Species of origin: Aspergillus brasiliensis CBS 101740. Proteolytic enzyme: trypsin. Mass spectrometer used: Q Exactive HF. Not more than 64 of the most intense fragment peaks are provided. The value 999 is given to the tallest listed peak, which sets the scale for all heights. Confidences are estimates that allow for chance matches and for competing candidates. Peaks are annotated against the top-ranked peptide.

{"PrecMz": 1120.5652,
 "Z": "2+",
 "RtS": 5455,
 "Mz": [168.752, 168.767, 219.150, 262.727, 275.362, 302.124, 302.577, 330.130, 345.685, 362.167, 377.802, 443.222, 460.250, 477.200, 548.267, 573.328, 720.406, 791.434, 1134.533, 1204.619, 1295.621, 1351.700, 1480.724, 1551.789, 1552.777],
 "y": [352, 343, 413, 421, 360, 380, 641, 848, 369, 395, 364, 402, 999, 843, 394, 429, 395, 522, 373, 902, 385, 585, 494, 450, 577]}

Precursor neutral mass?
Mass (neutral) 2239.116 Da, computed as (m/z − 1.00728) × 2.

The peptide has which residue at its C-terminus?
Lysine (K)

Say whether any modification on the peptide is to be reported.
None to report.

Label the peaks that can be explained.
219.150 [a2] | 330.130 [internal VDD] | 362.167 [b3] | 443.222 [y5-NH3] | 460.250 [y5] | 477.200 [b4] | 573.328 [y6] | 720.406 [y7] | 791.434 [y8] | 1204.619 [y12] | 1351.700 [y13] | 1480.724 [y14] | 1551.789 [y15]

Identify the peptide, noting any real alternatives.
1. FVDDVLAEFGQIDAFIANAGK 0.99

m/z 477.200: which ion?
m/z 477.200: b4, the first 4 residues (FVDD), charge 1+.

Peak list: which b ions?
b3 and b4.

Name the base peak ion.
Peak m/z 460.250 -> y5: the last 5 residues (ANAGK), charge 1+.